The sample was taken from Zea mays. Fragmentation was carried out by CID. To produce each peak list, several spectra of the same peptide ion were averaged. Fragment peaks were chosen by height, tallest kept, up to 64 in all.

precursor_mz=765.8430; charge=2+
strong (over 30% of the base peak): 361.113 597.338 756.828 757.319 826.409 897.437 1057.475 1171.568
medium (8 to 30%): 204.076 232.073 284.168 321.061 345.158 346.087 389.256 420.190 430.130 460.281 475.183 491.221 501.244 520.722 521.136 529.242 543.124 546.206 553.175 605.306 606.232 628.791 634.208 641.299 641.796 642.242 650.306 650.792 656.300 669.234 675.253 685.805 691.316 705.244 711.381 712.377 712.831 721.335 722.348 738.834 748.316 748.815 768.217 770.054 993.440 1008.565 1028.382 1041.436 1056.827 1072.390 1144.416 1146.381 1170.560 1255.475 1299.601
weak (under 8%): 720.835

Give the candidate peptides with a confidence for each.
C(+57.02)AELC(+57.02)ADNHALTR 99%

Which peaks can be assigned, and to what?
y3 at 389.256; y4 at 460.281; y5 at 597.338; y6 at 711.381; y7 at 826.409; y8 at 897.437; y9 at 1057.475; y9++ at 529.242; y10 at 1170.560; y11 at 1299.601; y11++ at 650.306; y12++ at 685.805; b2 at 232.073; b3 at 361.113; b5 at 634.208; b6 at 705.244; b11 at 1255.475; y9-NH3++ at 520.722; y11-H2O++ at 641.299; y11-NH3++ at 641.796; a2 at 204.076; a5 at 606.232; precursor-H2O++ at 756.828; precursor-NH3++ at 757.319; int LC(+57.02)A at 345.158; y10 isotope at 1171.568

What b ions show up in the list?
b2, b3, b5, b6 and b11.

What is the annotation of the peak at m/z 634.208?
The annotation at m/z 634.208 is b5, which stands for the first 5 residues (CAELC), charge 1+.